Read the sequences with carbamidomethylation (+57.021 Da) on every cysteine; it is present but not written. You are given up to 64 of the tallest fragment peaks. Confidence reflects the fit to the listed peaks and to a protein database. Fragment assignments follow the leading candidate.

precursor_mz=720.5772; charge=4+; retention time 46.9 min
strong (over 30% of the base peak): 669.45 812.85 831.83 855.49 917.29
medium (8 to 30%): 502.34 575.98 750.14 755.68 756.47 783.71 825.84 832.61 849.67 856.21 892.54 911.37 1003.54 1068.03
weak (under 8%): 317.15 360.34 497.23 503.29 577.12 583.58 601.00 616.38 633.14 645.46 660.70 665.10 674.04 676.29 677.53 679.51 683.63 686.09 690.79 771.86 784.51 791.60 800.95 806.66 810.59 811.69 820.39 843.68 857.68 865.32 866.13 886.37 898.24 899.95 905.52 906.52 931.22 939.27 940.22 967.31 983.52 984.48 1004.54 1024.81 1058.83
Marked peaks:
y6 676.29
y9 1003.54
y9++ 502.34
y10++ 575.98
y13++ 755.68
y21+++ 783.71
y22+++ 812.85
y23+++ 831.83
b3 317.15
y9 iso1 1004.54
Call: MGQAGSTISNSHAQPFDFPDDSQN[Deamidated]AKK (70%); MGQAGSTISNSHAQPFDFPDDSQ[Deamidated]NAKK (25%)
The fragments leave the site open.
Protein: Gap junction alpha-1 protein (Gja1, P23242) | Position in protein: 320-346

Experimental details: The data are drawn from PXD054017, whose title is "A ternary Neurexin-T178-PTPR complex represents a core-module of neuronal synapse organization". The study's record names Mus musculus and Rattus norvegicus. Multi-epitope affinity purifications with many antibodies against synaptic proteins, using solubilized mouse brain membranes, were analysed by label-free MS to map trans-synaptic protein networks; IgG and target-knockout APs serve as negative controls. Knockdown of the tetraspanin T178B in cultured neurons tested its role in the Neurexin-T178-PTPR core module. Conditions of this sample: material: brain membrane fraction; treatment: affinity purification with anti-NXPH3; method: Orbitrap Elite, CID top10. The protein sample was treated with trypsin for digestion. These are CID spectra. MS2 resolution: low (0.5 m/z tolerance).